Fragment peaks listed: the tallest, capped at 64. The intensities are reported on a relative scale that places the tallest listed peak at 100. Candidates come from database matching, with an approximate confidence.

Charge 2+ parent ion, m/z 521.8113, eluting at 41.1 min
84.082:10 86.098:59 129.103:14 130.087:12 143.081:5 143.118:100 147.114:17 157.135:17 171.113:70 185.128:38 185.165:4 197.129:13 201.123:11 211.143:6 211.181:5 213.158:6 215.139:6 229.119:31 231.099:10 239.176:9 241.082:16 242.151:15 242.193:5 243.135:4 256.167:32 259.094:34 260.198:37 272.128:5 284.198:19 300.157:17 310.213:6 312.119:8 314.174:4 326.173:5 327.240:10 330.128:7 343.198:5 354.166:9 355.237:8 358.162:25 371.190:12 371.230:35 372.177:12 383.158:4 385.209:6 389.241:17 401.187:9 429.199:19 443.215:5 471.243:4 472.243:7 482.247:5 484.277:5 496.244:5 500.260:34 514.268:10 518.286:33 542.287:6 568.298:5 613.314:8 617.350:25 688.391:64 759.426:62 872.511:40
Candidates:
1. AVLAAVEELK (confidence 50%)
2. AVIAAVEELK (confidence 50%)
What each peak is for the first candidate:
84.08	Imm-K-NH3
86.10	Imm-L/I
129.10	y1-H2O
130.09	y1-NH3
143.08	int AA
143.12	a2
147.11	y1
157.14	int LA-CO
171.11	b2
185.13	int LA
185.17	int VL-CO
201.12	int VE-CO
213.16	int VL
215.14	int EL-CO
229.12	int VE
231.10	int EE-CO
241.08	int EE-H2O
242.15	int AAV
243.14	int EL
256.17	int LAA
259.09	int EE
260.20	y2
284.20	b3
300.16	int AVE
327.24	a4
354.17	int EEL-H2O
355.24	b4
358.16	int VEE
371.19	int AAVE
371.23	y3-H2O
372.18	int EEL
389.24	y3
429.20	int AVEE
471.24	int VEEL
518.29	y4
617.35	y5
688.39	y6
759.43	y7
872.51	y8

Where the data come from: Proteolytic enzyme: trypsin.